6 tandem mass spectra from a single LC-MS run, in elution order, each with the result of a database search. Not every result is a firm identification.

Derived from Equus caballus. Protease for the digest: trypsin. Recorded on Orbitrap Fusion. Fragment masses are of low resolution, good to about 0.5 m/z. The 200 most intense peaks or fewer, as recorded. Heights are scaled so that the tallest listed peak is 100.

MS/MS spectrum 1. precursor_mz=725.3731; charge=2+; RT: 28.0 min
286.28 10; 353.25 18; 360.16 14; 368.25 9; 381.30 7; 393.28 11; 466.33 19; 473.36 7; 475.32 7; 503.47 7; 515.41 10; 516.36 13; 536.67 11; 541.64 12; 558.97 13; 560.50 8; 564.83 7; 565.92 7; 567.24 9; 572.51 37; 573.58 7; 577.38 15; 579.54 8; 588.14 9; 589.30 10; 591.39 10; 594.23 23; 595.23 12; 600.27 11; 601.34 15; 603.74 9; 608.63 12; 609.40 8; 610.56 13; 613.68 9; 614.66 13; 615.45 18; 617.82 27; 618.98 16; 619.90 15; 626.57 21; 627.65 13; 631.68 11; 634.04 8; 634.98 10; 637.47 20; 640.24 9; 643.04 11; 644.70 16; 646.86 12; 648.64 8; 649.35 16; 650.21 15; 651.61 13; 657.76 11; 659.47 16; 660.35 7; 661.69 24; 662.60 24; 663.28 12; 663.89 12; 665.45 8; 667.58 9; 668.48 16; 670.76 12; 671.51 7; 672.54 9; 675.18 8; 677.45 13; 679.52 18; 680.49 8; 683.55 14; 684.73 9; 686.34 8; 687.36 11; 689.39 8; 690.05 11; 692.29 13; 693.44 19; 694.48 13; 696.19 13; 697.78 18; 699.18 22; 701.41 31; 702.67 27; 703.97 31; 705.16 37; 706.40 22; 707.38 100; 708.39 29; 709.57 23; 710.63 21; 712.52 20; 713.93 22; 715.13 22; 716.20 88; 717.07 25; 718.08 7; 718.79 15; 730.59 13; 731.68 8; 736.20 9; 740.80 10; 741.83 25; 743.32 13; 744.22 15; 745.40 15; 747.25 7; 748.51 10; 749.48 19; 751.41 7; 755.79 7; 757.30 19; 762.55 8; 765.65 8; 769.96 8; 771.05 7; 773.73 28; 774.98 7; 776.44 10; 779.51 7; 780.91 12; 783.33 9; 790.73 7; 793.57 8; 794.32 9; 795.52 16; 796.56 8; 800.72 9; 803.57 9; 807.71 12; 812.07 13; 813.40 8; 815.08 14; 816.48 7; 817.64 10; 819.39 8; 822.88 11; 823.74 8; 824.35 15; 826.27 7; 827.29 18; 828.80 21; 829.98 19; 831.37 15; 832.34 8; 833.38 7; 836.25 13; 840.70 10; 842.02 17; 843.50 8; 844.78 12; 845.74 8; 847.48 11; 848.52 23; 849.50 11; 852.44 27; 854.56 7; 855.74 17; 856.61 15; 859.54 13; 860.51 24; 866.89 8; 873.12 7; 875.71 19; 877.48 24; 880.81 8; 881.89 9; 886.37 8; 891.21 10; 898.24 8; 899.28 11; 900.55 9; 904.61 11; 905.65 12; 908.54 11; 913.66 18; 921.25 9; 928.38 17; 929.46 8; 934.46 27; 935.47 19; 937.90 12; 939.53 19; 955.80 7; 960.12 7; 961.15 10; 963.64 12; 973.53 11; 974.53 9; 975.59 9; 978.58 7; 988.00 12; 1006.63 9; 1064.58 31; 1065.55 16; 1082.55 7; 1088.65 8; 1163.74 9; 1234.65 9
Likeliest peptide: TIAVTDFEPTQAR selected as M+1 (prob. 75%)
Peak identities:
y_4 475.32
y_5 572.51
y_6 701.41
y_7 848.52
y_9 1064.58
y_11 1234.65
b_3 286.28
b_6 601.34
b_7 748.51
b_8 877.48
p-H2O 2+ 716.20
y_5 M+1 573.58
y_7 M+1 849.50
y_9 M+1 1065.55

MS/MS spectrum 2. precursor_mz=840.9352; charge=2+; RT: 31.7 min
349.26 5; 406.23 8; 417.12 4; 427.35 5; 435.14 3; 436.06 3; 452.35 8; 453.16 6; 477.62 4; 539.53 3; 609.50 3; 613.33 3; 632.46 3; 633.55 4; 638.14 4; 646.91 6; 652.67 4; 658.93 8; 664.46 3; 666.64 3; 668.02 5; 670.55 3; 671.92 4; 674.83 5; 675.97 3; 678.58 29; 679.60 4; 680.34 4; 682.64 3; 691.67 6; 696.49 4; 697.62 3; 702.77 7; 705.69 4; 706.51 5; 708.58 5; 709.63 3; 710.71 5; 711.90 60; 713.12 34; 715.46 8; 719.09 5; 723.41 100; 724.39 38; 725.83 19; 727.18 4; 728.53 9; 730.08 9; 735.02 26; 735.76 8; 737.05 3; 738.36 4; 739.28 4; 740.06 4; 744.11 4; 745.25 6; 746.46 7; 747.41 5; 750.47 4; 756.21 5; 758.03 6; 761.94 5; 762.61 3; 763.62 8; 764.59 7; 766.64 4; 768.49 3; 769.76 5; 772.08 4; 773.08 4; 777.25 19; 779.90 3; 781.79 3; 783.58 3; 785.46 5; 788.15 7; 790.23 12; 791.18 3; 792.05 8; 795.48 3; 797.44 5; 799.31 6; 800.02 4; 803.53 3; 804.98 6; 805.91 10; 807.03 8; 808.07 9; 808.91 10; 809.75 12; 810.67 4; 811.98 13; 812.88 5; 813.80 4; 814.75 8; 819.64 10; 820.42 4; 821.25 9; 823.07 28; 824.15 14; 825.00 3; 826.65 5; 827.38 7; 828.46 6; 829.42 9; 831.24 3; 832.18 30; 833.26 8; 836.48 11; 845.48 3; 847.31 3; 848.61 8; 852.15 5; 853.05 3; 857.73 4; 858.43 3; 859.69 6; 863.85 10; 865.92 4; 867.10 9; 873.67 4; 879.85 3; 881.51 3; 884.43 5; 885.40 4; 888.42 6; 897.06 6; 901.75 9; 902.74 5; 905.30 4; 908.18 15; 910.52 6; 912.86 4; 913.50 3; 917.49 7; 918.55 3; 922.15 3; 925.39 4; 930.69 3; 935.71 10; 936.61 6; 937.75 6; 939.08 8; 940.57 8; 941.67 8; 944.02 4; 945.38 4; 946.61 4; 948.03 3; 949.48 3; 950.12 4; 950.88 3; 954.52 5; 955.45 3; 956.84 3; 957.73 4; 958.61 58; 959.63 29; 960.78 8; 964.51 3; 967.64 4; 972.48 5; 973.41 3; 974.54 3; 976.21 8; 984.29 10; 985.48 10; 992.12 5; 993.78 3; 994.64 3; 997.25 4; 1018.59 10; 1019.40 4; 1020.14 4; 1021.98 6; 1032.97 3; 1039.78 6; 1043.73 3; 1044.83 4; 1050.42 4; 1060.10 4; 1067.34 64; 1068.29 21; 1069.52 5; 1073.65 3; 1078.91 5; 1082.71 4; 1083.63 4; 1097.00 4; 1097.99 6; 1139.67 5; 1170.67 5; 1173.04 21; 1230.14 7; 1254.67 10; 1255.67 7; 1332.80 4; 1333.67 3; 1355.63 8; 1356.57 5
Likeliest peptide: LVITN(deam)GM(ox)VIPNYSSR (prob. 98%)
Molecular formula: C73H121N19O24S
Stretches of unproven order: L1-V2, N5-M7, P10-Y12, S13-R15
Peak identities:
y_3 349.26
y_6 723.41
y_7 836.48
y_8 935.71
y_11 1254.67
y_12 2+ 678.58
y_13 2+ 735.02
b_4 427.35
b_7 746.46
b_8 845.48
b_9 958.61
b_12 1332.80
b_7-H2O 728.53
b_9-H2O 940.57
p-H2O 2+ 832.18
y_6 M+1 724.39
y_8 M+1 936.61
b_9 M+1 959.63
y_11 M+1 1255.67
b_12 M+1 1333.67

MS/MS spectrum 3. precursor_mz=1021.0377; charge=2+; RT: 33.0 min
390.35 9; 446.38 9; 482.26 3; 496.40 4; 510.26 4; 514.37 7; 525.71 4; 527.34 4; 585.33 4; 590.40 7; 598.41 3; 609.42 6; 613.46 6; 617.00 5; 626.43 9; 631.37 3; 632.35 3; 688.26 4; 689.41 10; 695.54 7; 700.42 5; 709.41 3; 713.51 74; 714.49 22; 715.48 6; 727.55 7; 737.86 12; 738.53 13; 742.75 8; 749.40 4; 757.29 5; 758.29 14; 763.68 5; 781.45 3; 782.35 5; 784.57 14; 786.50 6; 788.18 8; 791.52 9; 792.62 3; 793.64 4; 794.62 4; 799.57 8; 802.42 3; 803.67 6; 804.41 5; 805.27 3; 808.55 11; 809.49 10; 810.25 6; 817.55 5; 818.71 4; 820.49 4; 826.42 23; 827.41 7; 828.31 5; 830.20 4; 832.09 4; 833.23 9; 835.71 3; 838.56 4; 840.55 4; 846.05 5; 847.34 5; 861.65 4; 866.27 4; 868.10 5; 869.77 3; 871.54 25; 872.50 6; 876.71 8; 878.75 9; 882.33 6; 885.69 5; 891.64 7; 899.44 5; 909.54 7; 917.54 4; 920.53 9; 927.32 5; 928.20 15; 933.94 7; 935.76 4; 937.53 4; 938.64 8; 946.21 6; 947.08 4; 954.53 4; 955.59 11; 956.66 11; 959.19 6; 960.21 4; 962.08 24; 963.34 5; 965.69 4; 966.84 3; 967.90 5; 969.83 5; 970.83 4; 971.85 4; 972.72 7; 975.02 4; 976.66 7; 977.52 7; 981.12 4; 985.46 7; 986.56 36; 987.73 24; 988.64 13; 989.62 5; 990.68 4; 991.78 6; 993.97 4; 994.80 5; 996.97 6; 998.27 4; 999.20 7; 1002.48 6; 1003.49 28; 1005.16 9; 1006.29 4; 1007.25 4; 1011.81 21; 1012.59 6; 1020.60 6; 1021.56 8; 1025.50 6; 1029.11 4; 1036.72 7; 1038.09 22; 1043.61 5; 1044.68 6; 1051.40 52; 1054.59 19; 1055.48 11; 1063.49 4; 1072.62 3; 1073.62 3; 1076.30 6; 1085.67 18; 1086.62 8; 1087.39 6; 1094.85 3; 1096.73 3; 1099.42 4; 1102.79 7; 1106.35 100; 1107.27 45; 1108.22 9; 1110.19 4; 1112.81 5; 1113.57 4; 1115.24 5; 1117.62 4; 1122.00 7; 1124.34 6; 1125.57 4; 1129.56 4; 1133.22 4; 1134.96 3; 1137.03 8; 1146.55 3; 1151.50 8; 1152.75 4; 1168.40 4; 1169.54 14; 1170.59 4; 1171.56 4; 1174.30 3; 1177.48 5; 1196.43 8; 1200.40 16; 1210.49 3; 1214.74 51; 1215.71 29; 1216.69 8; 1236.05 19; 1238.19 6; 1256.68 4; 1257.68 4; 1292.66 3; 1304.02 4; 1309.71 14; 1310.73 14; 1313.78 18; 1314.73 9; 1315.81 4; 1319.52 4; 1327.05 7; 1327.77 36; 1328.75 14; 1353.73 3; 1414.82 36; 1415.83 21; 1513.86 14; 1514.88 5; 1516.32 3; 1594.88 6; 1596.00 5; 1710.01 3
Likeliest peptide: GQVGGQVTVEVDSAPGIDLAK selected as M+1 (prob. 99%)
Molecular formula: C87H146N24O32
Stretches of unproven order: G1-Q2, G4-Q6, P15-I17, D18-K21
Peak identities:
y_4 446.38
y_7 713.51
y_8 784.57
y_9 871.54
y_10 986.56
y_11 1085.67
y_12 1214.74
y_13 1313.78
y_14 1414.82
y_15 1513.86
y_18 2+ 878.75
y_19 2+ 928.20
b_6 527.34
b_7 626.43
b_9 826.42
b_10 955.59
b_11 1054.59
b_12 1169.54
b_13 1256.68
b_14 1327.77
b_17 1594.88
b_6-NH3 510.26
b_7-NH3 609.42
b_8-H2O 709.41
b_9-H2O 808.55
b_10-H2O 937.53
b_14-H2O 1309.71
b_14-NH3 1310.73
p-H2O 2+ 1011.81
y_7 M+1 714.49
b_9 M+1 827.41
y_9 M+1 872.50
y_10 M+1 987.73
b_11 M+1 1055.48
y_11 M+1 1086.62
b_12 M+1 1170.59
y_12 M+1 1215.71
b_13 M+1 1257.68
y_13 M+1 1314.73
b_14 M+1 1328.75
y_14 M+1 1415.83
y_15 M+1 1514.88
b_17 M+1 1596.00

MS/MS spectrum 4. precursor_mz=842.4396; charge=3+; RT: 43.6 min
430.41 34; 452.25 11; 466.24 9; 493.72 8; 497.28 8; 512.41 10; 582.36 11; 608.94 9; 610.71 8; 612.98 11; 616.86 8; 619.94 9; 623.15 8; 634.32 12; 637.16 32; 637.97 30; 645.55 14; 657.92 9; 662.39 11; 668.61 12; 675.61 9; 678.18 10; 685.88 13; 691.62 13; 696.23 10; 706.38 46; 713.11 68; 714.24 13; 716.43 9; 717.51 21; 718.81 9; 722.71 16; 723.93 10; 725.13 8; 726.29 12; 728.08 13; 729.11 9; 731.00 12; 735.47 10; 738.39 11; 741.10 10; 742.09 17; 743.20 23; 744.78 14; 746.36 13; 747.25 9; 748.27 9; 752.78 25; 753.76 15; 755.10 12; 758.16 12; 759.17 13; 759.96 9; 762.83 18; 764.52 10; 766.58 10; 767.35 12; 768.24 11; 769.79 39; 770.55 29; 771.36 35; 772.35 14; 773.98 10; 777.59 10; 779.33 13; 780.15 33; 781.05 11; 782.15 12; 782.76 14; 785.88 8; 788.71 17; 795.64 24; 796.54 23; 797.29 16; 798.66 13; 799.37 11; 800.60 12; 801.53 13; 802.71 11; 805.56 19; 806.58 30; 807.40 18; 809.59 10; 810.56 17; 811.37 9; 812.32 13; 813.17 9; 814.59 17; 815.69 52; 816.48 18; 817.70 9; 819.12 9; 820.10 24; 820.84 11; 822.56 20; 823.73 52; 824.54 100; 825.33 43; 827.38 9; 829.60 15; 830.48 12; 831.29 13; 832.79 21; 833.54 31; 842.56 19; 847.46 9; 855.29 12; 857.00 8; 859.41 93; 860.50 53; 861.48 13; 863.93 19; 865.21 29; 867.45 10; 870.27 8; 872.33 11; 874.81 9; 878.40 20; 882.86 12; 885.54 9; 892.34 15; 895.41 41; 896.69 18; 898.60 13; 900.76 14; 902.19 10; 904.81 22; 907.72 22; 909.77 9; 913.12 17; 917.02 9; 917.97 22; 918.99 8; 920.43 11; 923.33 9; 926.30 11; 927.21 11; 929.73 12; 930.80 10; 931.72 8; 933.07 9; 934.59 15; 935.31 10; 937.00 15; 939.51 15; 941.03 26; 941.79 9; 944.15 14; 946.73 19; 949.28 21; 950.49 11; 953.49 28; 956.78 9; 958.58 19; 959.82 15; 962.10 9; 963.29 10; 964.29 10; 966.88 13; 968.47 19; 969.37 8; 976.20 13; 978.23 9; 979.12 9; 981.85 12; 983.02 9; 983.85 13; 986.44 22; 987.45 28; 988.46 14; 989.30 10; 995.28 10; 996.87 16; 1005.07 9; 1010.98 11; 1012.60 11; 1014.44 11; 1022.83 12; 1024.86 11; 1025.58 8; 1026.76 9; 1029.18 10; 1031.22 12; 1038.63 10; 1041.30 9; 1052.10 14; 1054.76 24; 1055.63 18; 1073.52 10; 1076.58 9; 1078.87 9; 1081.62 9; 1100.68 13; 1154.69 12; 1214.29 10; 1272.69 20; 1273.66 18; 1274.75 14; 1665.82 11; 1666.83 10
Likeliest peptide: LSPAQLGDIC(cam)VGNVLQP(ox)GAGAIMAR selected as M+1 (prob. 30%) or LSPAQLGDIC(cam)VGNVLQPGAGAIM(ox)AR selected as M+1 (prob. 25%)
The site of the modification is ambiguous.
Peak identities under the best match:
y_8 746.36
y_9 859.41
y_9 2+ 430.41
y_10 987.45
y_11 1100.68
y_14 2+ 685.88
y_15 2+ 735.47
y_16 2+ 815.69
y_20 2+ 1014.44
b_5 497.28
b_9 895.41
b_14 2+ 713.11
b_15 2+ 769.79
b_16 1665.82
b_16 2+ 833.54
b_16-H2O 2+ 824.54
y_9 M+1 860.50
y_10 M+1 988.46
b_16 M+1 1666.83

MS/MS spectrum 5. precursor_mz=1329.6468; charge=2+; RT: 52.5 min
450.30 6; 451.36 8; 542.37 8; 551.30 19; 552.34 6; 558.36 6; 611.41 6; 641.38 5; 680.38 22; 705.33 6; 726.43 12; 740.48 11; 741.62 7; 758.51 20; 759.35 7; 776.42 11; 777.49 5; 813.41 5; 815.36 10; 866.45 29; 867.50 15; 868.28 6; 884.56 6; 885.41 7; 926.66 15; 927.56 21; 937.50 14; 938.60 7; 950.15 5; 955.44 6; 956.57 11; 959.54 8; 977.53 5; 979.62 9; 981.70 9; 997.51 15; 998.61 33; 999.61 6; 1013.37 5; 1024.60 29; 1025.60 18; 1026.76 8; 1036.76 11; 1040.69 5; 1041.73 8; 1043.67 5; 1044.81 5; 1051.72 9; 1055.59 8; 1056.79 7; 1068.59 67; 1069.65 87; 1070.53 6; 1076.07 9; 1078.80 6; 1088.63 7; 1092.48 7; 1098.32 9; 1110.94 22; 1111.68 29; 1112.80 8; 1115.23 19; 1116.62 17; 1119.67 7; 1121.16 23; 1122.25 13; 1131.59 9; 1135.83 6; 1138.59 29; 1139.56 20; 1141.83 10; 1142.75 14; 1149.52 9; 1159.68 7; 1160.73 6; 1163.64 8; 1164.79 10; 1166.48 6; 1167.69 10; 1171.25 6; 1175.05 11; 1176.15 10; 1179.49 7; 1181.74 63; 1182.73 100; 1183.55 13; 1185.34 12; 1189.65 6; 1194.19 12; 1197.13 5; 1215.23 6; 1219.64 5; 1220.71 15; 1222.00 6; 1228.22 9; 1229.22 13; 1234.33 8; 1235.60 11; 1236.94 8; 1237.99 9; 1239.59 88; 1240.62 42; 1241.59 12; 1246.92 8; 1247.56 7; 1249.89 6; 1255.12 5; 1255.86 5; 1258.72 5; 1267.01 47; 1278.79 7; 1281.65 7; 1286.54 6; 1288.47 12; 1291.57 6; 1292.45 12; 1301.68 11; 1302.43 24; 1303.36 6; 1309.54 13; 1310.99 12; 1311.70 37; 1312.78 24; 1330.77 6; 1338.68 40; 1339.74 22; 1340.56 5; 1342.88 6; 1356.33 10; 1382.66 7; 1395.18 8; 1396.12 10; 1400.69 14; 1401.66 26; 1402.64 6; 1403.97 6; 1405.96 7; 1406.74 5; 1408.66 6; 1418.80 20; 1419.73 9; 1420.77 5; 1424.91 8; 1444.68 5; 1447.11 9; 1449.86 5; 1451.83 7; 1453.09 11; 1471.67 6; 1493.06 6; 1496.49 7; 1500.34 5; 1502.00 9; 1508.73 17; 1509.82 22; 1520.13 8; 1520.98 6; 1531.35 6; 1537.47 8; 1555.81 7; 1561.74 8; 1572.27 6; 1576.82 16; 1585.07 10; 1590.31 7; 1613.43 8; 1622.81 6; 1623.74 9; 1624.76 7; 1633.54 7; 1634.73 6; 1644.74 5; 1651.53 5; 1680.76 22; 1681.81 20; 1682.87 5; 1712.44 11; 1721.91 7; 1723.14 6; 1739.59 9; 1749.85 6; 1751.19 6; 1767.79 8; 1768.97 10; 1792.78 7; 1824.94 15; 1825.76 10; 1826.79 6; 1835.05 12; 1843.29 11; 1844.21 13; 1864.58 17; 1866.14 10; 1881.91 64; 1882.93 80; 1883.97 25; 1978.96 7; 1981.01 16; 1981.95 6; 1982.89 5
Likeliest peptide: SLDIFTVGGSGDGLVTNSAWETFQR selected as M+1 (prob. 99%)
Molecular formula: C117H177N31O40
Stretches of unproven order: S1-L2, D3-I4, F5-T6, F23-R25
Peak identities:
y_3 450.30
y_4 551.30
y_5 680.38
y_6 866.45
y_7 937.50
y_8 1024.60
y_9 1138.59
y_10 1239.59
y_11 1338.68
y_12 1451.83
y_12 2+ 726.43
y_13 1508.73
y_14 1623.74
y_15 1680.76
y_16 1767.79
y_17 1824.94
y_18 1881.91
y_19 1981.01
y_21 2+ 1115.23
y_23 2+ 1229.22
b_7 776.42
b_10 977.53
b_12 1149.52
b_15 1418.80
y_16-H2O 1749.85
b_5-H2O 558.36
b_7-H2O 758.51
b_10-H2O 959.54
b_12-H2O 1131.59
b_14-H2O 1301.68
b_15-H2O 1400.69
y_4 M+1 552.34
b_7-H2O M+1 759.35
b_7 M+1 777.49
y_6 M+1 867.50
y_7 M+1 938.60
y_8 M+1 1025.60
y_9 M+1 1139.56
y_10 M+1 1240.62
y_11 M+1 1339.74
b_15 M+1 1419.73
y_14 M+1 1624.76
y_15 M+1 1681.81
y_16 M+1 1768.97
y_17 M+1 1825.76
y_18 M+1 1882.93
y_19 M+1 1981.95

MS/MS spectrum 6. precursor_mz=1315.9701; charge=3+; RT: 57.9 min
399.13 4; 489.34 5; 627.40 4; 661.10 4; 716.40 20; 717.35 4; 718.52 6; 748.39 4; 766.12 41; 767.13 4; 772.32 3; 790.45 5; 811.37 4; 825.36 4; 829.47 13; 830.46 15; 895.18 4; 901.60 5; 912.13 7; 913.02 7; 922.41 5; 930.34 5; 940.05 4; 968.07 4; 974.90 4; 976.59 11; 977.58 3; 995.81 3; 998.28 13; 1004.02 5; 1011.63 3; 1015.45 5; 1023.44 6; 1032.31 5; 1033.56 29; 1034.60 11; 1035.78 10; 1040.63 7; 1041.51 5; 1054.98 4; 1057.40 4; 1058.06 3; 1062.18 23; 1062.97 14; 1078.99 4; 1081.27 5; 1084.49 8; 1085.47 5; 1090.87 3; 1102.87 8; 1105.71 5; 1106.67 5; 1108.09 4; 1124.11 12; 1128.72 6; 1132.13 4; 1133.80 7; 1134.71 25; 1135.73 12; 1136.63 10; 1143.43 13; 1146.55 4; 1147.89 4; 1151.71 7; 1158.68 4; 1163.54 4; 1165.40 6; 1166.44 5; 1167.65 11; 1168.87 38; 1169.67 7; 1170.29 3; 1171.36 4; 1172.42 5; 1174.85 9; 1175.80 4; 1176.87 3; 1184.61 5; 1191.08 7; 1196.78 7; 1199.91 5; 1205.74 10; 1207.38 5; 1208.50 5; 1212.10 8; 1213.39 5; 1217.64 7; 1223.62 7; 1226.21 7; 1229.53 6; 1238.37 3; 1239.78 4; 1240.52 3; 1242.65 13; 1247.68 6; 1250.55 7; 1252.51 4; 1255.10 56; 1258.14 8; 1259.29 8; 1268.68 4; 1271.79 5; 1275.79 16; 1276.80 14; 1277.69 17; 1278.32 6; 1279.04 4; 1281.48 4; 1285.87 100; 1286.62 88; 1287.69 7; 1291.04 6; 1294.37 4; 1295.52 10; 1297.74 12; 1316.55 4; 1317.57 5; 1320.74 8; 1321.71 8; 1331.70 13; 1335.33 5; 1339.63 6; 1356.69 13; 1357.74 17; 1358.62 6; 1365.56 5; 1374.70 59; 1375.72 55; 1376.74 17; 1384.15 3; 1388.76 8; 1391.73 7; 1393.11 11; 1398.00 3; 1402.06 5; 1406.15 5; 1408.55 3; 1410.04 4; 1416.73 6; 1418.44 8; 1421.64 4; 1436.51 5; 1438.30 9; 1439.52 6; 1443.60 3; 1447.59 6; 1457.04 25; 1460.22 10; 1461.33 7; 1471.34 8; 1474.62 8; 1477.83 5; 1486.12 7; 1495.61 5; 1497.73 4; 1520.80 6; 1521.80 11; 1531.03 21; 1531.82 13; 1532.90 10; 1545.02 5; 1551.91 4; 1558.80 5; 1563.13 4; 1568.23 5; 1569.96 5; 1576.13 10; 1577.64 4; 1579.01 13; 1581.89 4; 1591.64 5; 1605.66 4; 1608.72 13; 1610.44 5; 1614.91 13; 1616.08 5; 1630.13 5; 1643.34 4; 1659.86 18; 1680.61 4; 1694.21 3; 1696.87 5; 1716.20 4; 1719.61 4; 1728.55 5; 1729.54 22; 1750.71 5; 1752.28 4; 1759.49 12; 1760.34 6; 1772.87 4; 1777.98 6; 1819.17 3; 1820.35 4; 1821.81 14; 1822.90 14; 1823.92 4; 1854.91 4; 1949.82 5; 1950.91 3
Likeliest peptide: ESPLSLYNEELVSM(ox)NVQGDYEPLDATGFININSLR selected as M+2 (prob. 98%)
Molecular formula: C172H267N43O61S
Stretches of unproven order: E1-L4, S5-L6, N8-E10, L11-V12, S13-M14, N15-V16, G18-D19, P22-L23, N30-I31, N32-R35
Peak identities:
y_4 489.34
y_6 716.40
y_7 829.47
y_8 976.59
y_9 1033.56
y_10 1134.71
y_11 1205.74
y_12 1320.74
y_14 2+ 766.12
y_15 1659.86
y_15 2+ 830.46
y_16 1822.90
y_18 2+ 998.28
y_19 2+ 1062.18
y_21 2+ 1168.87
y_23 2+ 1285.87
y_25 2+ 1391.73
y_31 2+ 1759.49
b_6 627.40
b_7 790.45
b_12 1374.70
b_14 1608.72
b_16 1821.81
b_17 1949.82
b_20 2+ 1143.43
b_29 2+ 1614.91
b_12-H2O 1356.69
b_12-NH3 1357.74
y_8 M+1 977.58
y_9 M+1 1034.60
y_10 M+1 1135.73
y_12 M+1 1321.71
b_12-NH3 M+1 1358.62
b_12 M+1 1375.72
y_16 M+1 1823.92
b_17 M+1 1950.91